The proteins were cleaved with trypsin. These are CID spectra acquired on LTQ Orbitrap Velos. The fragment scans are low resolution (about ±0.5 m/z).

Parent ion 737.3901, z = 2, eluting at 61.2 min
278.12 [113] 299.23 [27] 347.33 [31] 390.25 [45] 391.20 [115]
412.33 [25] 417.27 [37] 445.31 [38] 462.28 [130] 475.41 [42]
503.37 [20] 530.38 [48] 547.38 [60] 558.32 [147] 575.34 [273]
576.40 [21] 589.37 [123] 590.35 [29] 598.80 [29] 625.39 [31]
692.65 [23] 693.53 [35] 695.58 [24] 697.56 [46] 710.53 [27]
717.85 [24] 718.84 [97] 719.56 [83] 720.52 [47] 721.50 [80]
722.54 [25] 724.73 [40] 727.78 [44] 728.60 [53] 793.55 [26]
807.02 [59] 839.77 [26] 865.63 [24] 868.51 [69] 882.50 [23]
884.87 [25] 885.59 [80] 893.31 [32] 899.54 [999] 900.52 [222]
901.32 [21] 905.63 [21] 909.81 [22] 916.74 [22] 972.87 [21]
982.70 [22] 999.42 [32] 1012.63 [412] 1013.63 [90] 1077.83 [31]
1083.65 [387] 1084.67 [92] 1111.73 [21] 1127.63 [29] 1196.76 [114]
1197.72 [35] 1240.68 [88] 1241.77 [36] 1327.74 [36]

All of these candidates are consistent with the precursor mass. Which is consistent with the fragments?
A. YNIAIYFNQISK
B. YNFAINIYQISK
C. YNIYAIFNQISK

YNIAIYFNQISK, option A. Count the b and y ions that match: 17 for A, 10 for B and 14 for C.

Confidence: high, 99%
Annotation: 278.12 is b(2), 347.33 is y(3), 391.20 is b(3), 445.31 is b(4)-NH3, 462.28 is b(4), 475.41 is y(4), 547.38 is a(5), 558.32 is b(5)-NH3, 575.34 is b(5), 576.40 is b(5) isotope, 589.37 is y(5), 590.35 is y(5) isotope, 721.50 is b(6)-NH3, 722.54 is b(6)-NH3 isotope, 728.60 is precursor-H2O^2+, 868.51 is b(7)-NH3, 882.50 is y(7)-NH3, 885.59 is b(7), 899.54 is y(7), 900.52 is y(7) isotope, 999.42 is b(8), 1012.63 is y(8), 1013.63 is y(8) isotope, 1083.65 is y(9), 1084.67 is y(9) isotope, 1127.63 is b(9), 1196.76 is y(10), 1197.72 is y(10) isotope, 1240.68 is b(10), 1241.77 is b(10) isotope, 1327.74 is b(11)